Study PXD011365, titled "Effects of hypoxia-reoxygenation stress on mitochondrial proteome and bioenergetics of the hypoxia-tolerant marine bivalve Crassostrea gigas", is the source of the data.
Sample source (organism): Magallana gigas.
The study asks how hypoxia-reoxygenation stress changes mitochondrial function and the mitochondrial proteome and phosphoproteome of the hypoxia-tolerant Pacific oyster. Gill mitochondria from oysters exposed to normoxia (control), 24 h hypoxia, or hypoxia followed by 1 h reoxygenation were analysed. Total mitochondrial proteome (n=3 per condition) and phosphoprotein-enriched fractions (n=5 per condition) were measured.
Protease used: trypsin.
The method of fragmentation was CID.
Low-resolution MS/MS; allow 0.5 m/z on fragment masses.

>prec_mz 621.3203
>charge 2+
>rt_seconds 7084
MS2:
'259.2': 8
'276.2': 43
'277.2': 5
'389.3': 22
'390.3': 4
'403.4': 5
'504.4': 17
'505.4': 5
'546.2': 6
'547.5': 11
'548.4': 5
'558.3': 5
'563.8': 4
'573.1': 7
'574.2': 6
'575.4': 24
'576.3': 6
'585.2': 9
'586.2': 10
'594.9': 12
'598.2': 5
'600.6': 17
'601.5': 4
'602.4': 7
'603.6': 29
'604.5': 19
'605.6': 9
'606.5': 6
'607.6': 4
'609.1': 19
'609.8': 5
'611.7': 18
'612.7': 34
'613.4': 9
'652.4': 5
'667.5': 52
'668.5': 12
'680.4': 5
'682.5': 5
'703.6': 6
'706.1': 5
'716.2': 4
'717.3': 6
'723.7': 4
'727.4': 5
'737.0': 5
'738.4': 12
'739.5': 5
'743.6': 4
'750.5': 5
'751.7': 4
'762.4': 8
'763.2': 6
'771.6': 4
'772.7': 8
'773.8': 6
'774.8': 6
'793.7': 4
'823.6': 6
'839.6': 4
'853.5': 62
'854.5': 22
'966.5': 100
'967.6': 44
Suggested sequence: FQLWYTIDR
Match probability: 99%
Alternative assignments: none in contention
Molecular formula: C60H84N14O15
Precursor error: +1.6 ppm
Explained intensity: 59%
Bond coverage: 5 of 8
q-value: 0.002
Observed mass: 1240.626 Da
Order not fixed by the main ion series: F1-Q2, I7-R9
Explained peaks:
259.2 → b2-NH3
276.2 → b2
389.3 → b3
390.3 → b3 iso1
403.4 → y3
504.4 → y4
505.4 → y4 iso1
558.3 → b4-NH3
575.4 → b4
576.3 → b4 iso1
612.7 → precursor-H2O 2+
667.5 → y5
668.5 → y5 iso1
738.4 → b5
739.5 → b5 iso1
839.6 → b6
853.5 → y6
854.5 → y6 iso1
966.5 → y7
967.6 → y7 iso1